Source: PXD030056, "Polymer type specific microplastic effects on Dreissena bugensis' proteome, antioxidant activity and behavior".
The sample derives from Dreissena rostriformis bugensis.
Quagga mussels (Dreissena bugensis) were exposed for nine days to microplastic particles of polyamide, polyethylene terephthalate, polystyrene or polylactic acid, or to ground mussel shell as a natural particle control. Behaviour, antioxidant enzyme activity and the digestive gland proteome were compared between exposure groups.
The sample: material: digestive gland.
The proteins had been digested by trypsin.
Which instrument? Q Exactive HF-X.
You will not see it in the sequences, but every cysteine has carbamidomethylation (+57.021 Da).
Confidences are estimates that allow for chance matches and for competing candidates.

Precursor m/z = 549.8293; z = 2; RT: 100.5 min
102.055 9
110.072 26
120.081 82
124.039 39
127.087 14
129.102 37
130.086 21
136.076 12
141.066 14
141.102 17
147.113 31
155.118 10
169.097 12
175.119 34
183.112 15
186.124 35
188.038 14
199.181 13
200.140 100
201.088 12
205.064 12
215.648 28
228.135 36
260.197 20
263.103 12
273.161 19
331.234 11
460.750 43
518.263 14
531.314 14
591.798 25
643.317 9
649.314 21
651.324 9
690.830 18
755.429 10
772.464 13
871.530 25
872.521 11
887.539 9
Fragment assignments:
147.113  y1 +K
260.197  y2 +I
331.234  y3 +A
531.314  y5 +AE
772.464  y7 +QL
871.530  y8 +V
228.135  b2 +NI
129.102  y1-H2O
130.086  y1-NH3
755.429  y7-NH3
200.140  a2
102.055  immonium E
Best hit: NIVQLAEAIK (confident, 99%)
Precursor error: -0.4 ppm; Matched intensity: 36%; Backbone bonds with an ion: 6 of 9; Neutral mass: 1097.644 Da; Order not fixed by the main ion series: N1-I2, Q4-L5, A6-E7